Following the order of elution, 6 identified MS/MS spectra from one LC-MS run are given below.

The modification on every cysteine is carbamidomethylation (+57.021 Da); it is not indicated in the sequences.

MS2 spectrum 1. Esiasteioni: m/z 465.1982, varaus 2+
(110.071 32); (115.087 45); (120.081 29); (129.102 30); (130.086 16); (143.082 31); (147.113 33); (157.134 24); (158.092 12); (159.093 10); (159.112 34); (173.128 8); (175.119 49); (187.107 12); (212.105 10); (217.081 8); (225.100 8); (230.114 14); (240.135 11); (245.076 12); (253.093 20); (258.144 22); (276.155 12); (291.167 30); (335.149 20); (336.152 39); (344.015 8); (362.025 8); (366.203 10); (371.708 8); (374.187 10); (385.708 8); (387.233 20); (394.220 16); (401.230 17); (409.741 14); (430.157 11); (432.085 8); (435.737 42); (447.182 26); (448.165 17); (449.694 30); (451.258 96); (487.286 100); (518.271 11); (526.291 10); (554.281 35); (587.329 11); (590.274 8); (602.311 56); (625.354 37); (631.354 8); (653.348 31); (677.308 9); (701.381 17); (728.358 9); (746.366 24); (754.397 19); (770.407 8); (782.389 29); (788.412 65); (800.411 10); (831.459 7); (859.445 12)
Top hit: DHSPCWK (good)
Mods: only the fixed ones | Calculated monoisotopic mass: 928.3861 Da | Mass error: -4.6 ppm | Cleavages seen: 3 of 6 | Precursor neutral mass: 928.382 Da
What each peak is:
(110.071 32) = imm(H); (115.087 45) = n/a; (120.081 29) = n/a; (129.102 30) = y1-H2O; (130.086 16) = y1-NH3; (143.082 31) = n/a; (147.113 33) = y1; (157.134 24) = n/a; (158.092 12) = n/a; (159.093 10) = imm(W); (159.112 34) = n/a; (173.128 8) = n/a; (175.119 49) = n/a; (187.107 12) = n/a; (212.105 10) = n/a; (217.081 8) = n/a; (225.100 8) = a2; (230.114 14) = n/a; (240.135 11) = n/a; (245.076 12) = n/a; (253.093 20) = b2; (258.144 22) = n/a; (276.155 12) = n/a; (291.167 30) = n/a; (335.149 20) = n/a; (336.152 39) = n/a; (344.015 8) = n/a; (362.025 8) = n/a; (366.203 10) = n/a; (371.708 8) = n/a; (374.187 10) = n/a; (385.708 8) = n/a; (387.233 20) = n/a; (394.220 16) = n/a; (401.230 17) = n/a; (409.741 14) = n/a; (430.157 11) = n/a; (432.085 8) = n/a; (435.737 42) = n/a; (447.182 26) = n/a; (448.165 17) = n/a; (449.694 30) = n/a; (451.258 96) = n/a; (487.286 100) = n/a; (518.271 11) = n/a; (526.291 10) = n/a; (554.281 35) = n/a; (587.329 11) = n/a; (590.274 8) = y4; (602.311 56) = n/a; (625.354 37) = n/a; (631.354 8) = n/a; (653.348 31) = n/a; (677.308 9) = y5; (701.381 17) = n/a; (728.358 9) = n/a; (746.366 24) = n/a; (754.397 19) = n/a; (770.407 8) = n/a; (782.389 29) = n/a; (788.412 65) = n/a; (800.411 10) = n/a; (831.459 7) = n/a; (859.445 12) = n/a

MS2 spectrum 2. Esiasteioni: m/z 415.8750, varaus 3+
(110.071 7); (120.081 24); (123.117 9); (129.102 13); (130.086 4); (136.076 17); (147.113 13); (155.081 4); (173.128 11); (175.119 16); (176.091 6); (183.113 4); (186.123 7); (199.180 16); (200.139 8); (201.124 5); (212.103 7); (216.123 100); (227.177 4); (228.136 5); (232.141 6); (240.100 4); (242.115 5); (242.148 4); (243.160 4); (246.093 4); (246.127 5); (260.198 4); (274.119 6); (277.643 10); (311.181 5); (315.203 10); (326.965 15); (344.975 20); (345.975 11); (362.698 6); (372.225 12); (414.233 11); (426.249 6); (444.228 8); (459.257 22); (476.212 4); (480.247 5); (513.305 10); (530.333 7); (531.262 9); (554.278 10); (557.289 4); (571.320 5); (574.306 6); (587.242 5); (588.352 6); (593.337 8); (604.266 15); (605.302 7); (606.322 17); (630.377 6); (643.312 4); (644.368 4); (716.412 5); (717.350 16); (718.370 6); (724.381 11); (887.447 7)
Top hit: MNLYGLHGGQR (firm)
Mods: none | Calculated monoisotopic mass: 1244.6084 Da | Mass error: -4.2 ppm | Cleavages seen: 5 of 10 | Precursor neutral mass: 1244.603 Da
What each peak is:
(110.071 7) = imm(H); (120.081 24) = n/a; (123.117 9) = n/a; (129.102 13) = n/a; (130.086 4) = n/a; (136.076 17) = imm(Y); (147.113 13) = n/a; (155.081 4) = n/a; (173.128 11) = n/a; (175.119 16) = y1; (176.091 6) = n/a; (183.113 4) = n/a; (186.123 7) = n/a; (199.180 16) = n/a; (200.139 8) = n/a; (201.124 5) = n/a; (212.103 7) = n/a; (216.123 100) = n/a; (227.177 4) = n/a; (228.136 5) = n/a; (232.141 6) = n/a; (240.100 4) = n/a; (242.115 5) = n/a; (242.148 4) = n/a; (243.160 4) = n/a; (246.093 4) = b2; (246.127 5) = n/a; (260.198 4) = n/a; (274.119 6) = n/a; (277.643 10) = y5^2+; (311.181 5) = n/a; (315.203 10) = n/a; (326.965 15) = n/a; (344.975 20) = n/a; (345.975 11) = n/a; (362.698 6) = y7^2+; (372.225 12) = n/a; (414.233 11) = n/a; (426.249 6) = n/a; (444.228 8) = y8^2+; (459.257 22) = n/a; (476.212 4) = n/a; (480.247 5) = n/a; (513.305 10) = n/a; (530.333 7) = n/a; (531.262 9) = n/a; (554.278 10) = y5; (557.289 4) = n/a; (571.320 5) = n/a; (574.306 6) = n/a; (587.242 5) = n/a; (588.352 6) = n/a; (593.337 8) = n/a; (604.266 15) = n/a; (605.302 7) = n/a; (606.322 17) = n/a; (630.377 6) = n/a; (643.312 4) = n/a; (644.368 4) = n/a; (716.412 5) = n/a; (717.350 16) = n/a; (718.370 6) = n/a; (724.381 11) = y7; (887.447 7) = y8

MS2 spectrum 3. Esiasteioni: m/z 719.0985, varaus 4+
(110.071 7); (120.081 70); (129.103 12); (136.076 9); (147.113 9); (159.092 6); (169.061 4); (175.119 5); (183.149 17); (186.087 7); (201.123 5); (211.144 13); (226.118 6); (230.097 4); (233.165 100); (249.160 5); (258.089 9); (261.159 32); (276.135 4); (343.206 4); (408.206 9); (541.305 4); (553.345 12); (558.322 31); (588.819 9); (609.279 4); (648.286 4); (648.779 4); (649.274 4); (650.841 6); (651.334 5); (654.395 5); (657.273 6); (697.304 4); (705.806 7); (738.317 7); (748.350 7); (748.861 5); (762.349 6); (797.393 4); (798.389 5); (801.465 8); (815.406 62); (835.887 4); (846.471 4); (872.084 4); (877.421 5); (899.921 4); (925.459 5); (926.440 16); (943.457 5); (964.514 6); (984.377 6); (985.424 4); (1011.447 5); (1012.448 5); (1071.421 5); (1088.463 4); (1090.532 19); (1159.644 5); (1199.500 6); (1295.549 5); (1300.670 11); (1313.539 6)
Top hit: FILDGWHEMDSKNPLFQPCPSLNK (good)
Mods: only the fixed ones | Calculated monoisotopic mass: 2872.3677 Da | Mass error: -1.0 ppm | Cleavages seen: 8 of 23 | Precursor neutral mass: 2872.365 Da
What each peak is:
(110.071 7) = imm(H); (120.081 70) = imm(F); (129.103 12) = y1-H2O; (136.076 9) = n/a; (147.113 9) = y1; (159.092 6) = imm(W); (169.061 4) = n/a; (175.119 5) = n/a; (183.149 17) = internal PL-CO; (186.087 7) = n/a; (201.123 5) = internal SL; (211.144 13) = internal PL; (226.118 6) = internal QP; (230.097 4) = internal PC-CO; (233.165 100) = a2; (249.160 5) = n/a; (258.089 9) = internal PC; (261.159 32) = b2; (276.135 4) = internal FQ; (343.206 4) = n/a; (408.206 9) = y7^2+; (541.305 4) = n/a; (553.345 12) = n/a; (558.322 31) = y5; (588.819 9) = n/a; (609.279 4) = n/a; (648.286 4) = n/a; (648.779 4) = n/a; (649.274 4) = n/a; (650.841 6) = y11^2+; (651.334 5) = n/a; (654.395 5) = n/a; (657.273 6) = n/a; (697.304 4) = n/a; (705.806 7) = n/a; (738.317 7) = n/a; (748.350 7) = n/a; (748.861 5) = n/a; (762.349 6) = n/a; (797.393 4) = y7-H2O; (798.389 5) = n/a; (801.465 8) = n/a; (815.406 62) = y7; (835.887 4) = b14^2+; (846.471 4) = n/a; (872.084 4) = n/a; (877.421 5) = n/a; (899.921 4) = n/a; (925.459 5) = y8-H2O; (926.440 16) = y8-NH3; (943.457 5) = y8; (964.514 6) = n/a; (984.377 6) = n/a; (985.424 4) = n/a; (1011.447 5) = n/a; (1012.448 5) = n/a; (1071.421 5) = n/a; (1088.463 4) = n/a; (1090.532 19) = y9; (1159.644 5) = n/a; (1199.500 6) = n/a; (1295.549 5) = n/a; (1300.670 11) = y11; (1313.539 6) = n/a

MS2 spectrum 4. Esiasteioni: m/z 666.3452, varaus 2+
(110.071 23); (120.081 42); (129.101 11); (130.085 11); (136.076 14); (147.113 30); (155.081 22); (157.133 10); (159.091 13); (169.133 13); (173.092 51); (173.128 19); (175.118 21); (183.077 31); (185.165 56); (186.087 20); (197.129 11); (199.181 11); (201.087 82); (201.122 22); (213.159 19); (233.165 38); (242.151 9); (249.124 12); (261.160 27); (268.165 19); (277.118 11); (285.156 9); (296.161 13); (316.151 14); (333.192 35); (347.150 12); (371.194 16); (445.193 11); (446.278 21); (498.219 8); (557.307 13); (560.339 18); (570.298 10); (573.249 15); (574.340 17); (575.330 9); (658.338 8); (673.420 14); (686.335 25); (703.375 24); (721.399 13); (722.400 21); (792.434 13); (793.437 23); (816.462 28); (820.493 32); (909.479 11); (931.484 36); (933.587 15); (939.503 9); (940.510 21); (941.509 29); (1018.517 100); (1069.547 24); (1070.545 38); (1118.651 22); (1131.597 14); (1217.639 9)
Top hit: EAISDLEQLWK (firm)
Mods: none | Calculated monoisotopic mass: 1330.6769 Da | Mass error: -0.8 ppm | Cleavages seen: 9 of 10 | Precursor neutral mass: 1330.676 Da
What each peak is:
(110.071 23) = n/a; (120.081 42) = n/a; (129.101 11) = y1-H2O; (130.085 11) = y1-NH3; (136.076 14) = n/a; (147.113 30) = y1; (155.081 22) = n/a; (157.133 10) = n/a; (159.091 13) = imm(W); (169.133 13) = n/a; (173.092 51) = a2; (173.128 19) = n/a; (175.118 21) = n/a; (183.077 31) = b2-H2O; (185.165 56) = n/a; (186.087 20) = n/a; (197.129 11) = n/a; (199.181 11) = n/a; (201.087 82) = b2; (201.122 22) = n/a; (213.159 19) = n/a; (233.165 38) = n/a; (242.151 9) = n/a; (249.124 12) = n/a; (261.160 27) = n/a; (268.165 19) = n/a; (277.118 11) = n/a; (285.156 9) = n/a; (296.161 13) = b3-H2O; (316.151 14) = internal ISD; (333.192 35) = y2; (347.150 12) = n/a; (371.194 16) = internal LEQ; (445.193 11) = internal SDLE; (446.278 21) = y3; (498.219 8) = b5-H2O; (557.307 13) = y4-NH3; (560.339 18) = n/a; (570.298 10) = n/a; (573.249 15) = n/a; (574.340 17) = y4; (575.330 9) = n/a; (658.338 8) = n/a; (673.420 14) = n/a; (686.335 25) = n/a; (703.375 24) = y5; (721.399 13) = n/a; (722.400 21) = n/a; (792.434 13) = n/a; (793.437 23) = n/a; (816.462 28) = y6; (820.493 32) = n/a; (909.479 11) = n/a; (931.484 36) = y7; (933.587 15) = n/a; (939.503 9) = n/a; (940.510 21) = n/a; (941.509 29) = n/a; (1018.517 100) = y8; (1069.547 24) = n/a; (1070.545 38) = n/a; (1118.651 22) = n/a; (1131.597 14) = y9; (1217.639 9) = n/a

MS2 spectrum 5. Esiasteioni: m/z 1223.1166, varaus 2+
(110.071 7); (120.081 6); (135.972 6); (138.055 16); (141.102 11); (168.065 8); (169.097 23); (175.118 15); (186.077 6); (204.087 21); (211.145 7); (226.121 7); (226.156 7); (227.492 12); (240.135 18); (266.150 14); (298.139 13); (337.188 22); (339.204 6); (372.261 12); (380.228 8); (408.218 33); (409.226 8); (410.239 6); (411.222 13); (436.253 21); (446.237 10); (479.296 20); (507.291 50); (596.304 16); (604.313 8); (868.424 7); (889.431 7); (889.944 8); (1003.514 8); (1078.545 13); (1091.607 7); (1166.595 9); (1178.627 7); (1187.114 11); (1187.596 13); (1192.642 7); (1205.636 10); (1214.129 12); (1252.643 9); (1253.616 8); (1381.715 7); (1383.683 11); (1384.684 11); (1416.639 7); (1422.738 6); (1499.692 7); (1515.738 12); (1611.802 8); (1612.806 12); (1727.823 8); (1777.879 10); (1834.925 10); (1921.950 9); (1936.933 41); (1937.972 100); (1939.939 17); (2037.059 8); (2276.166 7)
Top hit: IPEALSGPPSDFGLFLSDDDPKK (good)
Mods: none | Calculated monoisotopic mass: 2444.2111 Da | Mass error: +3.1 ppm | Cleavages seen: 8 of 22 | Precursor neutral mass: 2444.219 Da
What each peak is:
(110.071 7) = n/a; (120.081 6) = imm(F); (135.972 6) = n/a; (138.055 16) = n/a; (141.102 11) = n/a; (168.065 8) = n/a; (169.097 23) = n/a; (175.118 15) = n/a; (186.077 6) = n/a; (204.087 21) = n/a; (211.145 7) = b2; (226.121 7) = n/a; (226.156 7) = n/a; (227.492 12) = n/a; (240.135 18) = n/a; (266.150 14) = n/a; (298.139 13) = n/a; (337.188 22) = n/a; (339.204 6) = n/a; (372.261 12) = y3; (380.228 8) = n/a; (408.218 33) = n/a; (409.226 8) = n/a; (410.239 6) = n/a; (411.222 13) = b4; (436.253 21) = n/a; (446.237 10) = n/a; (479.296 20) = n/a; (507.291 50) = n/a; (596.304 16) = n/a; (604.313 8) = n/a; (868.424 7) = n/a; (889.431 7) = y16^2+; (889.944 8) = n/a; (1003.514 8) = n/a; (1078.545 13) = n/a; (1091.607 7) = n/a; (1166.595 9) = y22^2+; (1178.627 7) = n/a; (1187.114 11) = n/a; (1187.596 13) = n/a; (1192.642 7) = n/a; (1205.636 10) = n/a; (1214.129 12) = parent-H2O^2+; (1252.643 9) = n/a; (1253.616 8) = n/a; (1381.715 7) = b14; (1383.683 11) = n/a; (1384.684 11) = n/a; (1416.639 7) = n/a; (1422.738 6) = n/a; (1499.692 7) = n/a; (1515.738 12) = n/a; (1611.802 8) = n/a; (1612.806 12) = n/a; (1727.823 8) = n/a; (1777.879 10) = y16; (1834.925 10) = y17; (1921.950 9) = y18; (1936.933 41) = n/a; (1937.972 100) = n/a; (1939.939 17) = n/a; (2037.059 8) = n/a; (2276.166 7) = n/a

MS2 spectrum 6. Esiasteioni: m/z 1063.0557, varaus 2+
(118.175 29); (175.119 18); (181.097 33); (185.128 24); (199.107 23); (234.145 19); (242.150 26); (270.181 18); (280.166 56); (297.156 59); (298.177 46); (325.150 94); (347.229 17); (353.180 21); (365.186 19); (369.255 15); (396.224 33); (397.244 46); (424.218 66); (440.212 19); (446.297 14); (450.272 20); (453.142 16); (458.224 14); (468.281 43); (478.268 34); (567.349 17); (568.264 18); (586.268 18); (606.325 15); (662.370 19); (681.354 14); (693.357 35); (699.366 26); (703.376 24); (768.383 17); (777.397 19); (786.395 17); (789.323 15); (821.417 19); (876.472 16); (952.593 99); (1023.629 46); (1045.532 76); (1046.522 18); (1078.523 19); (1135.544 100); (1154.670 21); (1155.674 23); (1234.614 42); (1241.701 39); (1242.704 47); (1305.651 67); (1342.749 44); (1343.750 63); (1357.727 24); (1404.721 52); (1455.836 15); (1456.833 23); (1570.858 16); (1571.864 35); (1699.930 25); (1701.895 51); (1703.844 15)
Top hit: (pyro)-QNVVPTVVAVGSDVDTDVLSK (firm)
Mods: cyclisation to pyroglutamate on the N-terminus | Calculated monoisotopic mass: 2124.0950 Da | Mass error: +0.9 ppm | Cleavages seen: 13 of 20 | Precursor neutral mass: 2124.097 Da
What each peak is:
(118.175 29) = n/a; (175.119 18) = n/a; (181.097 33) = n/a; (185.128 24) = n/a; (199.107 23) = n/a; (234.145 19) = y2; (242.150 26) = n/a; (270.181 18) = internal VVA; (280.166 56) = internal VPT-H2O; (297.156 59) = a3; (298.177 46) = internal VPT; (325.150 94) = b3; (347.229 17) = y3; (353.180 21) = n/a; (365.186 19) = n/a; (369.255 15) = n/a; (396.224 33) = a4; (397.244 46) = internal VVPT; (424.218 66) = b4; (440.212 19) = n/a; (446.297 14) = y4; (450.272 20) = n/a; (453.142 16) = n/a; (458.224 14) = n/a; (468.281 43) = internal PTVVA; (478.268 34) = n/a; (567.349 17) = internal PTVVAV; (568.264 18) = n/a; (586.268 18) = n/a; (606.325 15) = n/a; (662.370 19) = y6; (681.354 14) = n/a; (693.357 35) = n/a; (699.366 26) = n/a; (703.376 24) = b7-H2O; (768.383 17) = n/a; (777.397 19) = y7; (786.395 17) = n/a; (789.323 15) = n/a; (821.417 19) = n/a; (876.472 16) = y8; (952.593 99) = n/a; (1023.629 46) = n/a; (1045.532 76) = n/a; (1046.522 18) = n/a; (1078.523 19) = y10; (1135.544 100) = y11; (1154.670 21) = n/a; (1155.674 23) = n/a; (1234.614 42) = y12; (1241.701 39) = n/a; (1242.704 47) = n/a; (1305.651 67) = y13; (1342.749 44) = n/a; (1343.750 63) = n/a; (1357.727 24) = n/a; (1404.721 52) = y14; (1455.836 15) = n/a; (1456.833 23) = n/a; (1570.858 16) = n/a; (1571.864 35) = n/a; (1699.930 25) = n/a; (1701.895 51) = y17; (1703.844 15) = n/a

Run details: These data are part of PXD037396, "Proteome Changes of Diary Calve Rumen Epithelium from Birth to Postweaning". Organism of origin: Bos taurus. Recorded for this sample: strain: Holstein; material: rumen epithelium. Digestion of the proteins employed trypsin. Fragment spectra were generated by HCD and measured on Q Exactive HF.